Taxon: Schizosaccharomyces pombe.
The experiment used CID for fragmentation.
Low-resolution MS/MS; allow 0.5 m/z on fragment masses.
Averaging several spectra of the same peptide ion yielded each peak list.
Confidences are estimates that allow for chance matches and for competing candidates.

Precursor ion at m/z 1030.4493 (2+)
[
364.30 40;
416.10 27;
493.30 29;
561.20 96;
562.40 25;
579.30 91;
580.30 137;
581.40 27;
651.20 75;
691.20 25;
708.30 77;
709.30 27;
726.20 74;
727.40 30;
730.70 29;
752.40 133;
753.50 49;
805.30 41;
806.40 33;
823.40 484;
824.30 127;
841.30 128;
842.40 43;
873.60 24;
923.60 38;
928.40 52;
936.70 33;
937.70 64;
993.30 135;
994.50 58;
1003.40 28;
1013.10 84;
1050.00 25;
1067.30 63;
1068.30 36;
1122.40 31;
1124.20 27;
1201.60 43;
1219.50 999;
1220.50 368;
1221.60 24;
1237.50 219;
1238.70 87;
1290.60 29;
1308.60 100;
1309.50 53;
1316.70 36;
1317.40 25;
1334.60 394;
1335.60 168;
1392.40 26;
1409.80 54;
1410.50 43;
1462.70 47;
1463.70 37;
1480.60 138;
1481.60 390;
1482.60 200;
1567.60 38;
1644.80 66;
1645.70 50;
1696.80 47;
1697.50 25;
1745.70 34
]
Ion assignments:
- y3 +GC[Carbamidomethyl]K, 364.30
- y4 +E, 493.30
- y5 +S, 580.30
- y6 +A, 651.20
- y7 +T, 752.40
- y8 +A, 823.40
- y10 +GI, 993.30
- y11 +E, 1122.40
- y12 +P, 1219.50
- y13 +D, 1334.60
- y14 +F, 1481.60
- y15 +Y, 1644.80
- y16 +T, 1745.70
- y16++, 873.60
- b4, 416.10
- b5 +Y, 579.30
- b6 +F, 726.20
- b7 +D, 841.30
- b9 +PE, 1067.30
- b11 +GI, 1237.50
- b12 +A, 1308.60
- b14 +TA, 1480.60
- b15 +S, 1567.60
- b16 +E, 1696.80
- y8-H2O, 805.30
- y12-H2O, 1201.60
- b5-H2O, 561.20
- b6-H2O, 708.30
- b12-H2O, 1290.60
- b14-H2O, 1462.70
- y5 isotope, 581.40
- y7 isotope, 753.50
- b7 isotope, 842.40
- b9 isotope, 1068.30
- y12 isotope, 1220.50
- b11 isotope, 1238.70
- b12 isotope, 1309.50
- y13 isotope, 1335.60
- y14 isotope, 1482.60
- y15 isotope, 1645.70
Leading candidate: GEQTYFDPEGIATASEGC[Carbamidomethyl]K
Match confidence: 99%
Chemical formula: C87H130N22O34S | Theoretical neutral mass: 2058.8841 Da | Matched intensity: 84% | Protein: Mitochondrial genome maintenance protein mgm101 (mgm101, O14354) | Residues: 190-208 | Protein's organism: Schizosaccharomyces pombe | Residues the ladder does not order: G1-Q3, G10-I11, G17-K19